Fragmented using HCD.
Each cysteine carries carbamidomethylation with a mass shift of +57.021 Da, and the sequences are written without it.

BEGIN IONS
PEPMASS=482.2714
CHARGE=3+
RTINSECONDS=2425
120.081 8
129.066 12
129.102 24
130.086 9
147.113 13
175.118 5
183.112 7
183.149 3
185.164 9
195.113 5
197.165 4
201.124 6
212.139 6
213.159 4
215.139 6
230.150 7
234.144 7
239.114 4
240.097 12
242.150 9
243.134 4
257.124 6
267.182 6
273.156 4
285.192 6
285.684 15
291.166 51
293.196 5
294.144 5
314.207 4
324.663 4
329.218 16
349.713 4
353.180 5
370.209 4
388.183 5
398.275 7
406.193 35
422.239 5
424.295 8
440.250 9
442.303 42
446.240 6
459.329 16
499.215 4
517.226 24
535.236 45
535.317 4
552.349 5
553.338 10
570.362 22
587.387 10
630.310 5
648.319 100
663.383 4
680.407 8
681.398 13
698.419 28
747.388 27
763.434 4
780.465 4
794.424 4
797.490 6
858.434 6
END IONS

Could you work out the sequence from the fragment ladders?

With a charge of 3+, the precursor at m/z 482.2714 amounts to 1443.792 Da as a neutral molecule.

y series, read from the C-terminus, beginning at water plus a proton (19.018):
y1 147.113: +128.095 = K
y2 234.144: +87.031 = S
y3 291.166: +57.022 = G
y4 406.193: +115.027 = D
y5 535.236: +129.043 = E
y6 648.319: +113.083 = L/I
y7 747.388: +99.069 = V
MH+ exceeds the last y ion by 697.41, corresponding to a stretch that the mass alone does not identify

b series, N-terminal end first, starting from the mass of a proton (1.007):
b2 230.150: +229.143 = possibly K + T (order not shown)
b3 329.218: +99.068 = V
b4 442.303: +113.085 = L/I
b5 570.362: +128.059 = Q
b6 698.419: +128.057 = Q
b7 797.490: +99.071 = V

The steps fix [gap 229.143]VLQQVLEDGSK, where a mass stands for residues that they leave open. Any L could be I.

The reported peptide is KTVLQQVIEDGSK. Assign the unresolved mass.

Gap 229.143 -> KT (229.143)
Whole peptide: calculated 1443.793 Da, measured 1443.792.

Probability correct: 99%
What each peak is: y1 at 147.113 | y2 at 234.144 | y3 at 291.166 | y4 at 406.193 | y5 at 535.236 | y6 at 648.319 | y6²⁺ at 324.663 | y7 at 747.388 | b2 at 230.150 | b3 at 329.218 | b4 at 442.303 | b5 at 570.362 | b5²⁺ at 285.684 | b6 at 698.419 | b6²⁺ at 349.713 | b7 at 797.490 | y1-H2O at 129.102 | y1-NH3 at 130.086 | y3-H2O at 273.156 | y4-H2O at 388.183 | y5-H2O at 517.226 | y6-H2O at 630.310 | b2-H2O at 212.139 | b4-H2O at 424.295 | b5-H2O at 552.349 | b5-NH3 at 553.338 | b6-H2O at 680.407 | b6-NH3 at 681.398 | b7-NH3 at 780.465 | internal-TV-H2O at 183.112 | internal-VL-CO at 185.164 | internal-TV at 201.124 | internal-VL at 213.159 | internal-IE-CO at 215.139 | internal-LQ at 242.150 | internal-IE at 243.134 | internal-QQ at 257.124 | internal-TVL at 314.207 | internal-LQQ at 370.209